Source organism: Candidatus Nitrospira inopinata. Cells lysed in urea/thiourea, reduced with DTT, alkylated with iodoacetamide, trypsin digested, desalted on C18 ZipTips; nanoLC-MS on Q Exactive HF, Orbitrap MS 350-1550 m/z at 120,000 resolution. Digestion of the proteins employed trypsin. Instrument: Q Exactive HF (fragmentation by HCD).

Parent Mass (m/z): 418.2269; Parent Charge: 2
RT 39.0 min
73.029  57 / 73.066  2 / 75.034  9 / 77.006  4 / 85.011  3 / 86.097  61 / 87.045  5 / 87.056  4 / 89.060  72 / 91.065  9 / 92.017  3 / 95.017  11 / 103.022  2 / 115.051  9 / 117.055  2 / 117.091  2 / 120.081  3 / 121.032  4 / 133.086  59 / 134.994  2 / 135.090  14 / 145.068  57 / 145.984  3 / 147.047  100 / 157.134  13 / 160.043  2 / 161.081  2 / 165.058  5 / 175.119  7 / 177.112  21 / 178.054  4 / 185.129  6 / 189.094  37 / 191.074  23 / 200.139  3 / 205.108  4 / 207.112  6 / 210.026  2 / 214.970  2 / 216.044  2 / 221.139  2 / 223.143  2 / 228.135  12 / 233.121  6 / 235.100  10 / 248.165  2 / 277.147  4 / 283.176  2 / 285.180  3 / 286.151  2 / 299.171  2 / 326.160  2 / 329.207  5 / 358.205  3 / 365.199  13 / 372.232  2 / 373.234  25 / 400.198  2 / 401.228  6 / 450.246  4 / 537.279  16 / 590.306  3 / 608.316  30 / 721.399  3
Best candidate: [Carbamyl]-AIASFQR
Certainty: 70%
Observed mass: 834.439 Da
Ion assignments: 86.097 -> L/I immonium; 608.316 -> y5; 537.279 -> y4; 228.135 -> b2; 115.051 -> b1; 175.119 -> y1; 450.246 -> y3; 87.056 -> a1; 200.139 -> a2; 590.306 -> y5-18; 721.399 -> y6; 120.081 -> F immonium; 299.171 -> b3; 286.151 -> y2-17